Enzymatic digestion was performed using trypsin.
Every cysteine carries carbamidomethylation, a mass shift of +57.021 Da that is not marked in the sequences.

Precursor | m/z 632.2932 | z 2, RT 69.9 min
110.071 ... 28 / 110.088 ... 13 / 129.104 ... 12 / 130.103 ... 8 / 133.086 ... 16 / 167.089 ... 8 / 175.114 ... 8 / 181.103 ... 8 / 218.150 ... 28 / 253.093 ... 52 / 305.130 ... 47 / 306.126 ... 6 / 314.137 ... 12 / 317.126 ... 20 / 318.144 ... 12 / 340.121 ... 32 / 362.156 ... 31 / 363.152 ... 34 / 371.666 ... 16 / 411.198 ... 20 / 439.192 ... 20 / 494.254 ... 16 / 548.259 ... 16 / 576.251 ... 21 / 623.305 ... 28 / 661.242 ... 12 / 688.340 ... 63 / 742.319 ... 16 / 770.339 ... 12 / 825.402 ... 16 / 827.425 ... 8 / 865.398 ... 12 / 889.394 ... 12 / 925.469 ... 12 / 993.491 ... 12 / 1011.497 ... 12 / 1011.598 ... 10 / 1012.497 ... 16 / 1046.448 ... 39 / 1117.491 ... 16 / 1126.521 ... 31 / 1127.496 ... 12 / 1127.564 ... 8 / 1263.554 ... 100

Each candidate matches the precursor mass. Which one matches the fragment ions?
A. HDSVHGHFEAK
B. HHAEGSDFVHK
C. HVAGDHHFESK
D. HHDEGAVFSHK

Option A, HDSVHGHFEAK.

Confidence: confident
Peak labels: y2 = 218.150, y4 = 494.254, y6 = 688.340, y7 = 825.402, y9 = 1011.497, y10 = 1126.521, b2 = 253.093, b3 = 340.121, b4 = 439.192, b5 = 576.251, b7 = 770.339, b9 = 1046.448, b10 = 1117.491, y9-H2O = 993.491, a4 = 411.198, a5 = 548.259, imm(H) = 110.071